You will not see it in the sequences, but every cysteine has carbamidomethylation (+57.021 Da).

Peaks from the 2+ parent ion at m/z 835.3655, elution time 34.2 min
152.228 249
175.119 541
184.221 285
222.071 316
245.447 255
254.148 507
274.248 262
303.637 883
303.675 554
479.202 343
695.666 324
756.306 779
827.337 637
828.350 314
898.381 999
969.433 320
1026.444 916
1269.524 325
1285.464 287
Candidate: ASIEDQGAAAGGYCGSR (confidence 0.99)
Mods: only the fixed ones
Calculated mass: 1668.7162 Da
Mass error: +0.1 ppm
Cleavages seen: 7 of 16
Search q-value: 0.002
From protein: Neutral amino acid transporter B(0) (SLC1A5, Q15758)
Specificity: one end was not made by the enzyme
Peak annotations: 898.381 (y9); 1026.444 (y11); 756.306 (y7); 827.337 (y8); 175.119 (y1); 254.148 (b3-H2O); 479.202 (y4); 1269.524 (y13)

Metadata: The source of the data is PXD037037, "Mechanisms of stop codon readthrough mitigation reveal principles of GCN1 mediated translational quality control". Species listed for the study: Caenorhabditis elegans and Homo sapiens. The enzyme used for digestion was trypsin. Recorded with HCD fragmentation (instrument: Q Exactive HF).